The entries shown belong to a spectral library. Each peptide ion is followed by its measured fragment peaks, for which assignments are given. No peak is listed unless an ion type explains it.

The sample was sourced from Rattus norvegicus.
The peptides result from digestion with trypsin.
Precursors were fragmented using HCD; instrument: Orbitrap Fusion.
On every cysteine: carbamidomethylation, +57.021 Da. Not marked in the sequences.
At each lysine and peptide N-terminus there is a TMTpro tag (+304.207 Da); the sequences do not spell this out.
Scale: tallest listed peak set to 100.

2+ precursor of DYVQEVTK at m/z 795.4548
258.108 5 = internal QE
305.214 17 = intact tag
357.177 4 = internal VQE
420.241 100 = b(1)+
451.320 43 = y(1)+
552.367 49 = y(2)+
555.309 19 = a(2)+
583.305 56 = b(2)+
651.436 24 = y(3)+
654.378 19 = a(3)+
682.373 46 = b(3)+
780.478 15 = y(4)+
782.437 6 = a(4)+
810.431 38 = b(4)+
890.523 4 = y(5)-H2O+
891.509 8 = y(5)-NH3+
908.536 8 = y(5)+
911.478 8 = a(5)+
939.474 45 = b(5)+
1007.604 5 = y(6)+
1010.546 6 = a(6)+
1038.542 20 = b(6)+
1139.590 8 = b(7)+
1170.668 6 = y(7)+
Confidence in the match: 99%